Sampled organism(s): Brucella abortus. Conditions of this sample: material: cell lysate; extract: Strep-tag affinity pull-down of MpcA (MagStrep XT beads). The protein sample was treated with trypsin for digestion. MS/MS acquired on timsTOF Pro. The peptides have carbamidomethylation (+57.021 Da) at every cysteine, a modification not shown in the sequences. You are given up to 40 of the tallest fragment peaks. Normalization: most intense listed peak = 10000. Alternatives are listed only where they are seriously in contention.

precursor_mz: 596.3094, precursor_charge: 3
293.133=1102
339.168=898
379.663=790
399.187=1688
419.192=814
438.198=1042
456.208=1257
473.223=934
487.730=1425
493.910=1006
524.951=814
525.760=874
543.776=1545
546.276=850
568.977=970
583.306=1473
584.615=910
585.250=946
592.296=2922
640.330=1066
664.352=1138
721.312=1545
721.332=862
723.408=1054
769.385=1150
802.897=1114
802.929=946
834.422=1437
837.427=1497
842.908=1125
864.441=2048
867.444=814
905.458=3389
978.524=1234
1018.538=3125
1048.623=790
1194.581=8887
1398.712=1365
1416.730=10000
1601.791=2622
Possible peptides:
  LAADPTAELALEGNKHH (99%)
Modified residues: none | Matched intensity: 48% | Backbone bonds with an ion: 9 of 16 | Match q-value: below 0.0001 | Protein: Cytochrome bd ubiquinol oxidase subunit X (cydX, Q2YKD6) | Position in protein: 35-51 | Protein's organism: Brucella abortus
Labelled peaks:
1416.73: y13
905.46: y8
1018.54: y9
592.30: y5
864.44: b9-H2O
399.19: internal PTAE
837.43: y16++
583.31: internal PTAELA
834.42: y7
1398.71: y13-H2O
769.39: b8
293.13: y2
640.33: b7
721.33: y6